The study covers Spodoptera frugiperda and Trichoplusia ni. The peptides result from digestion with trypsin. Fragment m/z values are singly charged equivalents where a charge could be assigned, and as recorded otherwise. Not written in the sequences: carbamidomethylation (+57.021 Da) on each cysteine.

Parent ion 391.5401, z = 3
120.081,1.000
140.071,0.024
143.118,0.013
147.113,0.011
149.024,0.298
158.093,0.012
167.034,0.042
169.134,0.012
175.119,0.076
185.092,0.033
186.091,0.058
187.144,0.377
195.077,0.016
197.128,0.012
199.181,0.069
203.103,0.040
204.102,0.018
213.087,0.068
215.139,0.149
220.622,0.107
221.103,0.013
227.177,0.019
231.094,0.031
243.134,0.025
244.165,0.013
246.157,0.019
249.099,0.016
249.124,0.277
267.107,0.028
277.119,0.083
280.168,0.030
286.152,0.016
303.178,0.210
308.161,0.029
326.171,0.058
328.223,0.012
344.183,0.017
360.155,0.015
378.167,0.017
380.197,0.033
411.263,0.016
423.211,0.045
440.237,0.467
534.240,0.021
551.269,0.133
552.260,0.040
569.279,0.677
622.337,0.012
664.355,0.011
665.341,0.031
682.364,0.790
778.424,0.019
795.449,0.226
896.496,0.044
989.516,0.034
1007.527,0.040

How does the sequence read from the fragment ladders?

At charge 3+, a precursor m/z of 391.5401 gives a neutral mass of 1171.598 Da.

Reading from the C-terminal end, the y series starts at water plus a proton (19.018):
y1 175.119: +156.101 = R
y2 246.157: +71.038 = A
y3 303.178: +57.021 = G
y4 440.237: +137.059 = H
y5 569.279: +129.042 = E
y6 682.364: +113.085 = L/I
y7 795.449: +113.085 = L/I
y8 896.496: +101.047 = T
Taking the last y ion from MH+ leaves 276.11 = a gap that fits E + F (order open)

Starting from a proton (1.007), the b series reads from the N-terminus:
b2 277.119: +276.112 = a gap that fits E + F (order open)
b3 378.167: +101.048 = T

Putting the steps together: (276.112 Da)TLLEHGAR. This is not a full sequence. Read L as L or I.

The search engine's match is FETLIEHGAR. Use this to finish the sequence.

276.112 Da is FE, whose residues add up to 276.111.
Calculated mass 1171.599 Da; observed 1171.598 Da.

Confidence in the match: 99%
Annotation: [(120.081, "F immonium"), (682.364, "y6"), (569.279, "y5"), (440.237, "y4"), (187.144, "internal TL-28"), (249.124, "a2"), (795.449, "y7"), (303.178, "y3"), (215.139, "internal TL"), (551.269, "y5-18"), (220.622, "y4(2+)"), (277.119, "b2"), (175.119, "y1"), (199.181, "internal LI-28"), (326.171, "internal ETL-18"), (423.211, "y4-17"), (896.496, "y8"), (1007.527, "y9-18"), (665.341, "y6-17"), (267.107, "internal EH"), (243.134, "internal IE"), (227.177, "internal LI"), (778.424, "y7-17"), (246.157, "y2"), (378.167, "b3"), (344.183, "internal ETL"), (249.099, "internal EH-18"), (286.152, "y3-17"), (360.155, "b3-18"), (158.093, "y1-17"), (197.128, "internal TL-18"), (328.223, "internal TLI"), (664.355, "y6-18")]